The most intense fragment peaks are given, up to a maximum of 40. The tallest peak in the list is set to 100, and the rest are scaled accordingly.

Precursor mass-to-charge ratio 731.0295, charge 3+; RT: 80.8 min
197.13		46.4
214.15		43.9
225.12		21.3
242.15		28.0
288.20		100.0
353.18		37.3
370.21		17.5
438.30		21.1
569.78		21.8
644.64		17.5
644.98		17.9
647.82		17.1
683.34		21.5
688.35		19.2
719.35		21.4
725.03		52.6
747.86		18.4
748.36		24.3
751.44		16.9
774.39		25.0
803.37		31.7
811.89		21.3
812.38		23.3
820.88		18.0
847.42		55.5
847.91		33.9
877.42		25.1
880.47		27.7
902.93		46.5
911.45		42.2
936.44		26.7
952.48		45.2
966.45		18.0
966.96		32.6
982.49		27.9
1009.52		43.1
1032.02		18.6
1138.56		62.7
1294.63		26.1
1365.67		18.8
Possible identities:
#1 QLQQAQEAGVEEEVEKFTK (prob. 99%)
Calculated monoisotopic mass: 2190.0804 Da
Error: -6.3 ppm
Intensity explained: 66%
Cleavages seen: 12 of 18
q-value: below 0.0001
Neutral mass: 2190.067 Da
Order taken from the database: G9-V10, V14-K19
Annotation: 214.15 is a2 | 225.12 is b2-NH3 | 242.15 is b2 | 353.18 is b3-NH3 | 370.21 is b3 | 569.78 is y9++ | 647.82 is y11++ | 683.34 is y12++ | 725.03 is parent-H2O+++ | 747.86 is y13++ | 748.36 is y13++ 13C | 751.44 is y6 | 803.37 is y14-NH3++ | 811.89 is y14++ | 812.38 is y14++ 13C | 847.42 is y15++ | 880.47 is y7 | 902.93 is y16-NH3++ | 911.45 is y16++ | 936.44 is b9-H2O | 966.45 is y17-H2O++ | 966.96 is y17-NH3++ | 1009.52 is y8 | 1032.02 is y18++ | 1138.56 is y9 | 1294.63 is y11 | 1365.67 is y12

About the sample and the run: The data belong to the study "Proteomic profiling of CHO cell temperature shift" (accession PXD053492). Sample from Cricetulus griseus. The sample: strain: CHO-K1 (monoclonal antibody producing); material: cells; medium: SFM-II; treatment: 37 °C (no shift). The protease used was trypsin. Run on Orbitrap Eclipse, fragmented with HCD.